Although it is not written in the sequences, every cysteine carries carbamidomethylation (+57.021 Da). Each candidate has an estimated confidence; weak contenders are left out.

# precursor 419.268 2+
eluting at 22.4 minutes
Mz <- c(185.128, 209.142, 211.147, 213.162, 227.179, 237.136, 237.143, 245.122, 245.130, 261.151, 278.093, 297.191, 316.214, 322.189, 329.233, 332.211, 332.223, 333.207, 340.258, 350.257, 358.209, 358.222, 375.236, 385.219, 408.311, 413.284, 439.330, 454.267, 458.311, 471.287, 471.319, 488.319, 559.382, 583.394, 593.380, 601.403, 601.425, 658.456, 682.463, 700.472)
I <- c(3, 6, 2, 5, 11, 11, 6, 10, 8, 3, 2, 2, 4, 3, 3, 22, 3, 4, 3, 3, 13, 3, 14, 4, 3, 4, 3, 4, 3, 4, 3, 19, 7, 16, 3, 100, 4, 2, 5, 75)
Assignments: 375.236 = y3 +LSR, 488.319 = y4 +L, 601.403 = y5 +L, 700.472 = y6 +V, 237.136 = b2 +HV, 332.211 = b6++, 245.122 = y2-NH3, 358.209 = y3-NH3, 471.287 = y4-NH3, 583.394 = y5-H2O, 682.463 = y6-H2O, 209.142 = a2, 213.162 = internal-VL, 340.258 = internal-LLL, 439.330 = internal-VLLL
Interpretation: HVLLLSR - 0.99
Mods: none
Molecular formula: C38H68N12O9
Monoisotopic mass: 836.5232 Da
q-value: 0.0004
Protein match: Phosphoenolpyruvate carboxylase (ppc, Q8X743)
Residues: 266-272
Neutral mass: 836.521 Da
Order not fixed by the main ion series: L5-S6

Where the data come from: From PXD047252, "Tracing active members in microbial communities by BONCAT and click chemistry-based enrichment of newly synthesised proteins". The study covers Saccharomyces cerevisiae and Escherichia coli str. K-12 substr. W3110. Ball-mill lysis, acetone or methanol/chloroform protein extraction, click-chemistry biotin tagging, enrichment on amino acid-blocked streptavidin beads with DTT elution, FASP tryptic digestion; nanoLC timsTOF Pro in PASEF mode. Sample conditions: extract: newly synthesised protein eluate (amino acid-blocked streptavidin beads). The protease used was trypsin. Which instrument? Bruker Daltonics timsTOF series.